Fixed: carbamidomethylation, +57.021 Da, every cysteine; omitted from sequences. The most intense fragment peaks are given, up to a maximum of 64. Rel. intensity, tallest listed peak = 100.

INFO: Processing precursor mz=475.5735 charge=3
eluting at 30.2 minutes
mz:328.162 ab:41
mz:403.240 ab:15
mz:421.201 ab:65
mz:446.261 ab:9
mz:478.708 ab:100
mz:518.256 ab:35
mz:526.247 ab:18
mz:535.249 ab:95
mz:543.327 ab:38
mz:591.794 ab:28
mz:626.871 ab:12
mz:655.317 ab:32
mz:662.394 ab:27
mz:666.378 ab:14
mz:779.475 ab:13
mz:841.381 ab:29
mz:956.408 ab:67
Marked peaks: y5^2 = 328.162 | y8^2 = 478.708 | y4 = 518.256 | y9-18^2 = 526.247 | y9^2 = 535.249 | y10^2 = 591.794 | y5 = 655.317 | y7 = 841.381 | y8 = 956.408
Candidate: EILLDGEHDIDR (0.99)
Modified residues: none; Monoisotopic mass: 1423.6943 Da; Backbone bonds with an ion: 6 of 11; Order not shown by the fragments: E1-I2, G6-E7, D9-R12

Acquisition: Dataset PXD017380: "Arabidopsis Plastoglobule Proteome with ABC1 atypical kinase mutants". Material from Arabidopsis thaliana was analysed. Conditions of this sample: strain: Col-0; time: 2.5 weeks growth; medium: soil, 16 hour photoperiod. Protease: trypsin. The instrument in this experiment was Q Exactive.